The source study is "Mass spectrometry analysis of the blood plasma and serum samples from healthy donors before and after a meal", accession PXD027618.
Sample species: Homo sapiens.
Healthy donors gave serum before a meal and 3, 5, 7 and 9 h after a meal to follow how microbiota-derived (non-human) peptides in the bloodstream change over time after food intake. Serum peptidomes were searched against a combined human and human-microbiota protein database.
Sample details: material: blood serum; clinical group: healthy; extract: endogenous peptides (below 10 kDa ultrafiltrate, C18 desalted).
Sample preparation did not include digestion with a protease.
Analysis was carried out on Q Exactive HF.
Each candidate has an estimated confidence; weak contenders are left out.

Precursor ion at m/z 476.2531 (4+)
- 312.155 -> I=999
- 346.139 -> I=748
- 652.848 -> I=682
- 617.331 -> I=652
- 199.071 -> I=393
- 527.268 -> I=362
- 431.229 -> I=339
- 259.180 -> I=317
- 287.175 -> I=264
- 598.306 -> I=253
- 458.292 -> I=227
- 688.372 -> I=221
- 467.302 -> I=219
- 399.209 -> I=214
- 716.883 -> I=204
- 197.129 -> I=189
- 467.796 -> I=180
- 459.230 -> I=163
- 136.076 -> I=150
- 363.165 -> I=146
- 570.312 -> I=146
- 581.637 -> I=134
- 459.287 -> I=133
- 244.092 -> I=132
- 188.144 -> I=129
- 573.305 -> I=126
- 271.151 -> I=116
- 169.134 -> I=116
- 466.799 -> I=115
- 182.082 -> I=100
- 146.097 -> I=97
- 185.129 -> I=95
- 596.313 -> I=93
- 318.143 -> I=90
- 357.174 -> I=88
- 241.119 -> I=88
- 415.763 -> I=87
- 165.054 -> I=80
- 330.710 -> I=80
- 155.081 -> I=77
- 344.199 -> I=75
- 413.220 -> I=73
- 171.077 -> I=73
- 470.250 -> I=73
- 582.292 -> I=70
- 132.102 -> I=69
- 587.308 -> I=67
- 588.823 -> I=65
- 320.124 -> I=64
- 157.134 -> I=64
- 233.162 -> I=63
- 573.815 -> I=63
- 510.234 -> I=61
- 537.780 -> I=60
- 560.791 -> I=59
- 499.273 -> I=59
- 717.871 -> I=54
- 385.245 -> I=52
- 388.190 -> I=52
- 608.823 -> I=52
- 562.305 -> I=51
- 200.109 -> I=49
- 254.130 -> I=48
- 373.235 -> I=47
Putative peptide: NRQAGAAGSRMNFRPGVL, 99%
PTMs: none | Matched intensity: 32% | Backbone bonds with an ion: 9 of 17 | Protein: Inter-alpha-trypsin inhibitor heavy chain H4 (ITIH4, Q14624) | Observed mass: 1900.983 Da
Annotated peaks: 132.102 [y1], 200.109 [b3^2], 254.130 [b2-NH3], 271.151 [b2], 385.245 [y4], 399.209 [b3], 470.250 [b4], 499.273 [a5], 510.234 [b5-NH3], 527.268 [b5], 570.312 [a6], 588.823 [y10^2], 598.306 [b6], 608.823 [y11-NH3^2], 617.331 [y11^2], 652.848 [y12^2], 688.372 [y13^2], 716.883 [y14^2]